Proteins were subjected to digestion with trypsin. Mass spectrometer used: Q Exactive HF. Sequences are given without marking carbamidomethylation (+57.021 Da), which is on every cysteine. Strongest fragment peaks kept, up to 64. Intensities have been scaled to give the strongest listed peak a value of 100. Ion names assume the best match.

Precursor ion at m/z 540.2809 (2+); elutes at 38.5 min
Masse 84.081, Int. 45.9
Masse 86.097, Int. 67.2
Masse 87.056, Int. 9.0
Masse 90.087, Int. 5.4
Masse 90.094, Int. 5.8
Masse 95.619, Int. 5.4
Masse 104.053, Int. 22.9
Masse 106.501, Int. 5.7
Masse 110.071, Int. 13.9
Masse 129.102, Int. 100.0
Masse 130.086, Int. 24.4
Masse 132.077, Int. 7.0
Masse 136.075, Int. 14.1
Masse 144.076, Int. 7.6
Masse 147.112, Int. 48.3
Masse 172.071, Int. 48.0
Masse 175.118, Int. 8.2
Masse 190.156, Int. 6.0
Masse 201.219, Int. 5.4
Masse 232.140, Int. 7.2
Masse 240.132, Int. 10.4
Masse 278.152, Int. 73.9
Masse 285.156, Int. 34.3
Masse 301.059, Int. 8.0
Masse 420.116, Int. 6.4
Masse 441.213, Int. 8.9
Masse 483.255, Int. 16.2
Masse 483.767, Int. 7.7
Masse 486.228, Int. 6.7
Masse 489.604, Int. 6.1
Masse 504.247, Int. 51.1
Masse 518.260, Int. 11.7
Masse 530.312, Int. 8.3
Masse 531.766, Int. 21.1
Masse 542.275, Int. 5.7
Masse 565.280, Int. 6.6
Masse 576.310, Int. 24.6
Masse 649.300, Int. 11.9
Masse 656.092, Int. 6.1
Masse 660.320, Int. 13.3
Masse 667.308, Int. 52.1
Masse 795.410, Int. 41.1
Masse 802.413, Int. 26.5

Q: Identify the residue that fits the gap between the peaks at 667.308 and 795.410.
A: Peak-to-peak difference 128.102; matches lysine (K), residue mass 128.095.

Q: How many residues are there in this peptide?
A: Number of residues: 9.

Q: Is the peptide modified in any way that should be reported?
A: Modifications to report: none.

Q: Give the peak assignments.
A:
84.081 → imm. K-NH3
86.097 → imm. L/I
87.056 → a1
104.053 → imm. M
129.102 → y1-H2O
130.086 → y1-NH3
136.075 → imm. Y
144.076 → a2
147.112 → y1
172.071 → b2
278.152 → y2
285.156 → b3
483.255 → y8++
504.247 → y4
518.260 → int KYPE
531.766 → parent-NH3++
576.310 → b5
649.300 → y5-H2O
667.308 → y5
795.410 → y6
802.413 → b7

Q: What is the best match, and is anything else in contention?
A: NGIKYPEMK
Confidence in the match: very strong

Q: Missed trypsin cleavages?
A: 1 in total, after K4.

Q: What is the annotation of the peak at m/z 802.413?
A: The identity of the m/z 802.413 peak is b7: the first 7 residues (NGIKYPE), charge 1+.

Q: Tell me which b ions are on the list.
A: b2, b3, b5 and b7.

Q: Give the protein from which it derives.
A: Glycosyltransferase (BATR1942_14760, A0ABM5M178), residues 204 to 212.